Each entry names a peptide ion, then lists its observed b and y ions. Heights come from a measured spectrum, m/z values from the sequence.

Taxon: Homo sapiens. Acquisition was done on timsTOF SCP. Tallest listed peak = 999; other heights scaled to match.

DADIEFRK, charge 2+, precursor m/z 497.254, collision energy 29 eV
```
302.098 = 999 b3
450.282 = 250 y3
579.325 = 255 y4
692.409 = 577 y5
807.436 = 361 y6
847.394 = 244 b7
878.473 = 516 y7
```

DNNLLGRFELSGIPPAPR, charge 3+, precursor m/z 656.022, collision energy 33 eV
```
537.314 = 902 y5
670.378 = 870 y12²⁺
698.888 = 870 y13²⁺
755.430 = 999 y14²⁺
794.452 = 846 y8
811.972 = 483 y15²⁺
868.994 = 628 y16²⁺
907.536 = 693 y9
1429.743 = 330 b13
```

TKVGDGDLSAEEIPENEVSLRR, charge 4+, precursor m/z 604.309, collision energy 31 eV
```
329.218 = 228 b3
386.240 = 225 b4
437.219 = 236 b9²⁺
437.249 = 381 y7²⁺
444.304 = 169 y3
472.738 = 262 b10²⁺
501.267 = 100 b5
501.770 = 267 y8²⁺
531.336 = 219 y4
550.296 = 999 y9²⁺
558.288 = 221 b6
606.838 = 175 y10²⁺
630.405 = 202 y5
671.360 = 492 y11²⁺
673.315 = 169 b7
735.881 = 258 y12²⁺
771.400 = 262 y13²⁺
786.399 = 115 b8
814.916 = 362 y14²⁺
828.392 = 251 b16²⁺
873.431 = 121 b9
873.490 = 65 y7
944.468 = 167 b10
1042.505 = 191 b20²⁺
1073.511 = 128 b11
1093.040 = 69 y20²⁺
1099.585 = 113 y9
1202.554 = 19 b12
1315.638 = 61 b13
```

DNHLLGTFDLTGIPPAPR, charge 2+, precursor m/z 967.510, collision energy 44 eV
```
367.136 = 479 b3
440.262 = 396 y4
480.220 = 447 b4
537.314 = 999 y5
593.304 = 304 b5
650.326 = 216 b6
707.420 = 244 y7
751.373 = 428 b7
1036.579 = 152 y10
1284.695 = 354 y12
1341.716 = 198 y13
1397.706 = 193 b13
```

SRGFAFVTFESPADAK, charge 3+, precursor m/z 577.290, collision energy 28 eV
```
333.177 = 374 y3
383.206 = 405 b7²⁺
404.214 = 357 y4
432.709 = 695 y8²⁺
433.730 = 612 b8²⁺
448.230 = 418 b4
483.232 = 805 y9²⁺
501.267 = 775 y5
507.264 = 444 b9²⁺
519.267 = 453 b5
588.299 = 612 y6
615.301 = 374 b11²⁺
663.828 = 471 b12²⁺
666.336 = 449 b6
699.346 = 409 b13²⁺
717.341 = 572 y7
765.404 = 999 b7
864.410 = 814 y8
866.452 = 431 b8
965.457 = 409 y9
1013.520 = 167 b9
1064.526 = 176 y10
1142.563 = 180 b10
1429.700 = 40 y13
```

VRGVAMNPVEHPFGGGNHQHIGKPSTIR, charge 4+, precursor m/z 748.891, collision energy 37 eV
```
483.304 = 417 b5
637.360 = 999 y11²⁺
728.387 = 474 b7
758.452 = 371 y7
924.508 = 348 b9
1053.551 = 434 b10
```

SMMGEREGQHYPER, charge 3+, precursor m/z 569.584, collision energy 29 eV
```
219.080 = 127 b2
351.172 = 285 y5²⁺
401.214 = 460 y3
407.142 = 240 b4
443.712 = 285 y7²⁺
536.184 = 120 b5
564.278 = 381 y4
572.237 = 309 b10²⁺
586.284 = 273 y9²⁺
650.805 = 240 y10²⁺
653.769 = 436 b11²⁺
679.316 = 999 y11²⁺
701.337 = 345 y5
744.836 = 865 y12²⁺
766.816 = 213 b13²⁺
810.356 = 185 y13²⁺
821.328 = 311 b7
878.349 = 251 b8
886.417 = 122 y7
1006.408 = 43 b9
1143.467 = 240 b10
```